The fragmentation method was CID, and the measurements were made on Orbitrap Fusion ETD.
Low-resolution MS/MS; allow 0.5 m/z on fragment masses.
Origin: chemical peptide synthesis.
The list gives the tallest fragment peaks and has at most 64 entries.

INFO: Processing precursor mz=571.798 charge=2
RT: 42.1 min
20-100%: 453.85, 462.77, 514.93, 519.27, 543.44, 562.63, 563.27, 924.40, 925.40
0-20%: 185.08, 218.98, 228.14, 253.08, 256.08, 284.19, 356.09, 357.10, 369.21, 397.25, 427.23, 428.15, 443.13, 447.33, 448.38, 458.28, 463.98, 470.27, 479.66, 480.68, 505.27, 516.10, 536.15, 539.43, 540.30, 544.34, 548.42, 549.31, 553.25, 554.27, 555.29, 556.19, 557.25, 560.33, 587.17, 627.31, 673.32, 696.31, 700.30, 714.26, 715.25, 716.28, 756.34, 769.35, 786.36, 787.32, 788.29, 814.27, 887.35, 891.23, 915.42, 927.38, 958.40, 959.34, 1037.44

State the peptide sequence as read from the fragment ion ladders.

The precursor is at m/z 571.798, its charge is 2+, and its neutral mass is 1141.581 Da.

y-ion ladder, read starting at the C-terminus, from H2O plus a proton (19.018):
y2 218.98: +199.96 = possibly A + E, or L/I + S, or T + V
y3 356.09: +137.11 = H
y4 443.13: +87.04 = S
y5 556.19: +113.06 = L/I
y6 627.31: +71.12 = A
y7 756.34: +129.03 = E
y8 887.35: +131.01 = M
y9 958.40: +71.05 = A
Remaining mass between the last y ion and MH+: 184.19 = possibly A + L/I, or P + S

From a start of one proton (1.007), the b ions read from the N-terminal end:
b2 185.08: +184.07 = possibly A + L/I, or P + S
b3 256.08: +71.00 = A
b ion 587.17: +331.09 = a stretch that the mass alone does not identify
b ion 700.30: +113.13 = L/I
b ion 787.32: +87.02 = S
b ion 924.40: +137.08 = H
b ion 1037.44: +113.04 = L/I
Going from the last b ion to the whole peptide (MH+ minus water): 87.14 = S

Combined: {184.07}AMEALSHLS. These steps give only the mass of each gap. L = Leu or Ile.

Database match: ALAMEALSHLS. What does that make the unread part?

The gap of 184.07 is AL, calculated 184.121.
Calculated mass 1141.580 Da; observed 1141.581 Da.

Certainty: 99%
Peak annotations: 185.08 is b2 | 218.98 is y2 | 228.14 is a3 | 256.08 is b3 | 356.09 is y3 | 357.10 is y3 M+1 | 369.21 is b4-H2O | 443.13 is y4 | 462.77 is b9 2+ | 479.66 is y9 2+ | 519.27 is b10 2+ | 536.15 is y10 2+ | 556.19 is y5 | 557.25 is y5 M+1 | 562.63 is p-H2O 2+ | 587.17 is b6 | 627.31 is y6 | 700.30 is b7 | 756.34 is y7 | 769.35 is b8-H2O | 787.32 is b8 | 788.29 is b8 M+1 | 887.35 is y8 | 924.40 is b9 | 925.40 is b9 M+1 | 958.40 is y9 | 959.34 is y9 M+1 | 1037.44 is b10